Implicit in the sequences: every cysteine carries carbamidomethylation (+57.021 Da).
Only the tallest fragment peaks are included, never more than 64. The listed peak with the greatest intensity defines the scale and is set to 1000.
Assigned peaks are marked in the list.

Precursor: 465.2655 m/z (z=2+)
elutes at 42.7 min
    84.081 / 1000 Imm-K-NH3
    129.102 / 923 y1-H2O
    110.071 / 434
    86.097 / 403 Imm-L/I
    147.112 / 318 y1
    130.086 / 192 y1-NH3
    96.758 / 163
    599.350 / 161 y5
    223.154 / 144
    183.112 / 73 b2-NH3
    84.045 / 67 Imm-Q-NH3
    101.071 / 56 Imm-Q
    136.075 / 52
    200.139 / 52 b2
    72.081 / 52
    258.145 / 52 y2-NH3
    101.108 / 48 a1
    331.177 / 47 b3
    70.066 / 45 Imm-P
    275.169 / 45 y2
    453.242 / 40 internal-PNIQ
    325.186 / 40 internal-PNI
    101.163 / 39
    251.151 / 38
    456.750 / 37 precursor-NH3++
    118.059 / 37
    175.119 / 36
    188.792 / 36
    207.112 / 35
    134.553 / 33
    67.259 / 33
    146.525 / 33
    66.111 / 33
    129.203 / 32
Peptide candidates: {"KAMPNIQK": 0.95}
Modified residues: none; Molecular formula: C40H72N12O11S; Calculated monoisotopic mass: 928.5164 Da; Precursor error: +0.0 ppm; Share of listed intensity explained: 74%; Bond coverage: 4 of 7; Measured neutral mass: 928.516 Da

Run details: Species of origin: Trichoplax sp. H2. Sample details: material: whole animals. Cleavage enzyme: trypsin. Mass spectrometer: Q Exactive. Fragmentation method: HCD.